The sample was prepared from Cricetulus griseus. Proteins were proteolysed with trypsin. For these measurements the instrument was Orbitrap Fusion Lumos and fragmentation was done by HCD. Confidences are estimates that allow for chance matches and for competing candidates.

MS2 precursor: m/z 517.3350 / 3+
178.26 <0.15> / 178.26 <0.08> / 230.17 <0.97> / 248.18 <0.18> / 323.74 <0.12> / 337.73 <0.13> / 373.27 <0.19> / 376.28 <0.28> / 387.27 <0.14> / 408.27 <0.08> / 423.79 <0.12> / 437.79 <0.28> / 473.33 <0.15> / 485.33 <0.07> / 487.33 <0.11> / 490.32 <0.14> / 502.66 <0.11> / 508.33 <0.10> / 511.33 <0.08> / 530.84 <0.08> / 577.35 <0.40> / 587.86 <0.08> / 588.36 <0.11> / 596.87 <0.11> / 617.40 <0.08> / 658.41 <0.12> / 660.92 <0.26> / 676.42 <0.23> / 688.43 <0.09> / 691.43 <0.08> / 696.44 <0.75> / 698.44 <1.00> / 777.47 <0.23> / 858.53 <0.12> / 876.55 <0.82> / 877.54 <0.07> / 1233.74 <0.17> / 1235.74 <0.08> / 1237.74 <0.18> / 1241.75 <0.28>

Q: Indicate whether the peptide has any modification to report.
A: Yes, namely a TMT 6/10/11-plex tag on the N-terminus, a TMT 6/10/11-plex tag on K2 and a TMT 6/10/11-plex tag on K8.

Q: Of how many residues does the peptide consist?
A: 8 amino acid residues.

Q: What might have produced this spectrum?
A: [TMT6plex]-SK[TMT6plex]VTVSNK[TMT6plex]
Match confidence: almost certain

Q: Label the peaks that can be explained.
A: {"230.17": "tag ion", "337.73": "b2^2+", "376.28": "y1", "387.27": "b3^2+", "437.79": "b4^2+", "487.33": "b5^2+", "490.32": "y2", "511.33": "prec-H2O^3+", "530.84": "b6^2+", "577.35": "y3", "587.86": "b7^2+", "617.40": "y7^2+", "658.41": "y4-H2O", "676.42": "y4", "777.47": "y5", "858.53": "y6-H2O"}

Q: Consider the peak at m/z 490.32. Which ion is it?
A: The peak at m/z 490.32 comes from y2, that is, the last 2 residues (NK), charge 1+.

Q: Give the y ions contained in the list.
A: y1, y2, y3, y4, y5 and y7.

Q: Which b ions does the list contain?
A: b2, b3, b4, b5, b6 and b7.